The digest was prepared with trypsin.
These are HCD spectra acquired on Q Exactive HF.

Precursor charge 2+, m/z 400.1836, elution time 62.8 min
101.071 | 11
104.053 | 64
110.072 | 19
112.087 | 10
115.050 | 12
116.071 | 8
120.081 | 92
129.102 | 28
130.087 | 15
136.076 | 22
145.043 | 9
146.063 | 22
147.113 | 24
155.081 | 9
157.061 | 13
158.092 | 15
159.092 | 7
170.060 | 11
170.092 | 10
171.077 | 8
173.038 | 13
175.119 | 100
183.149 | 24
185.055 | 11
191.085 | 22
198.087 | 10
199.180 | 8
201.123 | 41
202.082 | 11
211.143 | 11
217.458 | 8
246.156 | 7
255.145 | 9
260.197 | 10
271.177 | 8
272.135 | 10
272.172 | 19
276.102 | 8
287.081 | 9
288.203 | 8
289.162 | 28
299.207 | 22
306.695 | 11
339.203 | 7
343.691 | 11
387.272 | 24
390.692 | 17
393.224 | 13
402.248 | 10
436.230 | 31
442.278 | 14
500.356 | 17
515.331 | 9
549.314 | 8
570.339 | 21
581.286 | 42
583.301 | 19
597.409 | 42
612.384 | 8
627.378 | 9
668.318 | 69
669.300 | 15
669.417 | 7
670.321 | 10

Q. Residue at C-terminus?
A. R, that is, arginine.

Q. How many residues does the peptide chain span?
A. It contains 7 residues.

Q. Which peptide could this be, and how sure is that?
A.
1. MSGMFAR | confident

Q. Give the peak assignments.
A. {"y1": 175.12, "imm(F)": 120.08, "y6": 668.32, "imm(M)": 104.05, "y5": 581.29, "a2": 191.09, "y1-NH3": 158.09, "y3": 393.22, "imm(R-NH3)": 112.09, "b3": 276.10, "y2": 246.16}

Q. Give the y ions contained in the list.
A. y1, y2, y3, y5 and y6.

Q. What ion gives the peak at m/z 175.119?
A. The signal at m/z 175.119 is annotated y1: the last residue (R), charge 1+.